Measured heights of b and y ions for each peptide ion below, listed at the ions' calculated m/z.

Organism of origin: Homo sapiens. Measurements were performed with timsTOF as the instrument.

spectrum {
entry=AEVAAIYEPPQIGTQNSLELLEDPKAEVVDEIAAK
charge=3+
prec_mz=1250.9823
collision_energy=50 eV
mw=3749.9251
Mass Abund Annotation
371.193 48.8 b4
442.230 33.3 b5
531.314 39.8 y5
555.314 77.2 b6
718.377 52.1 b7
847.420 52.8 b8
944.472 100.0 b9
}

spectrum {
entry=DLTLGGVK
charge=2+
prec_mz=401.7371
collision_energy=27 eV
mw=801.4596
Mass Abund Annotation
229.118 50.0 b2
246.181 31.7 y2
303.203 40.8 y3
330.166 20.1 b3
360.224 54.2 y4
473.308 27.4 y5
574.356 100.0 y6
}

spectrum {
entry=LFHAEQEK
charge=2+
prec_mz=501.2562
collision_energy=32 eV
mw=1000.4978
Mass Abund Annotation
398.219 100.0 b3
533.257 78.8 y4
604.294 19.2 y5
741.353 65.7 y6
855.400 44.4 b7
888.421 24.2 y7
}

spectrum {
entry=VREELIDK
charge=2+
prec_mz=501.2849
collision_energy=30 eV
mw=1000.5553
Mass Abund Annotation
256.177 5.8 b2
262.140 25.3 y2
375.224 3.4 y3
385.219 17.5 b3
488.308 21.1 y4
514.262 66.5 b4
617.350 3.6 y5
627.346 100.0 b5
740.430 48.6 b6
746.393 9.5 y6
855.457 37.0 b7
902.494 3.0 y7
}

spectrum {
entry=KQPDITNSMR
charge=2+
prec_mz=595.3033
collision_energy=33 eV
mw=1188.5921
Mass Abund Annotation
393.191 39.9 y3
507.234 39.9 y4
608.282 37.4 y5
721.366 37.4 y6
836.393 33.5 y7
933.446 100.0 y8
1061.504 29.1 y9
}

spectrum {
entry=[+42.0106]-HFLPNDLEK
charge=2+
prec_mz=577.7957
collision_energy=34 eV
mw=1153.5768
Mass Abund Annotation
276.155 37.5 y2
327.145 55.5 b2
440.229 53.9 b3
618.309 49.2 y5
651.325 72.7 b5
715.362 100.0 y6
879.436 34.4 b7
}

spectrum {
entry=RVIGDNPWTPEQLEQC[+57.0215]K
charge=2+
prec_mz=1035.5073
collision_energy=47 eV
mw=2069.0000
Mass Abund Annotation
541.309 100.0 b5
564.245 37.0 y4
677.329 20.7 y5
1039.532 40.2 b9
1415.662 45.7 y11
}

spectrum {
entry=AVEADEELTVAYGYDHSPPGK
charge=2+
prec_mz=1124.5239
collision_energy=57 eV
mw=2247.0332
Mass Abund Annotation
371.193 64.2 b4
398.240 85.2 y4
485.272 59.3 y5
486.219 100.0 b5
615.262 86.4 b6
622.331 87.6 y6
737.358 65.4 y7
744.305 76.6 b7
857.389 60.5 b8
957.442 69.1 y9
958.436 45.7 b9
1120.506 67.9 y10
1191.543 35.8 y11
1504.743 61.7 y14
}

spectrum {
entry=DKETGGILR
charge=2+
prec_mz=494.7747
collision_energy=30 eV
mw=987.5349
Mass Abund Annotation
244.129 29.3 b2
288.203 30.4 y2
373.172 71.0 b3
458.309 54.3 y4
474.219 22.8 b4
515.330 33.3 y5
616.378 67.4 y6
745.420 100.0 y7
}

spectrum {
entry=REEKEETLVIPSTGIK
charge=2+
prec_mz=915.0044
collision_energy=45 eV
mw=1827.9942
Mass Abund Annotation
418.266 100.0 y4
602.351 84.0 y6
801.374 40.3 b6
902.421 45.8 b7
1015.505 54.9 b8
1114.574 40.3 b9
1227.658 13.2 b10
}

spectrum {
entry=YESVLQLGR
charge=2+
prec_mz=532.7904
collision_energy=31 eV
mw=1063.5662
Mass Abund Annotation
293.113 30.5 b2
345.224 24.8 y3
380.145 37.6 b3
473.283 35.4 y4
586.367 70.9 y5
685.436 67.4 y6
720.356 33.3 b6
772.468 100.0 y7
901.510 26.2 y8
}

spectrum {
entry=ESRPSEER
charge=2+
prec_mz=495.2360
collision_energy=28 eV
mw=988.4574
Mass Abund Annotation
304.162 67.3 y2
373.183 100.0 b3
470.236 88.1 b4
520.236 49.5 y4
557.268 38.6 b5
617.289 67.3 y5
686.310 62.4 b6
815.353 81.2 b7
860.422 41.6 y7
}

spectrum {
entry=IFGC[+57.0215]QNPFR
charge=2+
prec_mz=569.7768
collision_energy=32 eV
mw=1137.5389
Mass Abund Annotation
533.283 51.6 y4
661.342 79.7 y5
821.372 82.8 y6
878.394 100.0 y7
1025.462 75.0 y8
}